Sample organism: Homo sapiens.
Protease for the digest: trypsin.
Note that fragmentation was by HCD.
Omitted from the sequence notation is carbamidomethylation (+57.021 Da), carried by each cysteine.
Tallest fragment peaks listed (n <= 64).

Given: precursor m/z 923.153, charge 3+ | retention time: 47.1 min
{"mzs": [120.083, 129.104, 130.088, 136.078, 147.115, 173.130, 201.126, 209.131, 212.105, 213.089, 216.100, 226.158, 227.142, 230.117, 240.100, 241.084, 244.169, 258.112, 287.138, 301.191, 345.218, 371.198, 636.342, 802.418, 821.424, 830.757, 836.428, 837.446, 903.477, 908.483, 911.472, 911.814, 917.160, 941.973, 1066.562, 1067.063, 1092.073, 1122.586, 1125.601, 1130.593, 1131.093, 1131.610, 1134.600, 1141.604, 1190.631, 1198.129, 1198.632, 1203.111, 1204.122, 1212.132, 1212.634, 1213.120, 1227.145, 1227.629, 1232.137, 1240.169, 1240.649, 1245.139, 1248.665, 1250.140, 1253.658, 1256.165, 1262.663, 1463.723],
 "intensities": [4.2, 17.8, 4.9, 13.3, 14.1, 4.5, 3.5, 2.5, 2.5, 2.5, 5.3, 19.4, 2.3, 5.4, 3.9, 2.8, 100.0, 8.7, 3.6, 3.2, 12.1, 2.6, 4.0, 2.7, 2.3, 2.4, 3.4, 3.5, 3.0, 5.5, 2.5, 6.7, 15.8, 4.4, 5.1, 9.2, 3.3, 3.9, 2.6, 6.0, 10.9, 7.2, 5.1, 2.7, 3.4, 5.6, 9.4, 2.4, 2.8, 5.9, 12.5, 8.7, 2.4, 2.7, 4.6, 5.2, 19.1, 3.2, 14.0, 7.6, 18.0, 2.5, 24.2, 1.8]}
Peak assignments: y1 +K (147.115), y2 +P (244.169), y3 +T (345.218), y5 +QY (636.342), y7 +AE (836.428), b2 +QE (258.112), b3 +L (371.198), b8 (903.477), b12 (1463.723), b18²⁺ (1066.562), b19²⁺ +Q (1130.593), b20²⁺ +Y (1212.132), b21²⁺ +T (1262.663), y1-H2O (129.104), y1-NH3 (130.088), y2-H2O (226.158), y2-NH3 (227.142), y20-NH3²⁺ (1190.631), b2-H2O (240.100), b2-NH3 (241.084), b20-H2O²⁺ (1203.111), b21-H2O²⁺ (1253.658), a2 (230.117), precursor-H2O³⁺ (917.160), LS-CO internal (173.130), LS internal (201.126), imm. F (120.083), imm. Y (136.078), b18²⁺+i (1067.063), b19²⁺+i (1131.093), b20²⁺+i (1212.634)
Proposed peptides:
* QELSFAARSFYYKLRAAEQYTPK | 90%
Modified residues: none | Calculated monoisotopic mass: 2766.4129 Da | Organism: Homo sapiens | Observed mass: 2766.437 Da | Order taken from the database: Q1-E2, S4-R8, S9-Y12, K13-A16, A17-E18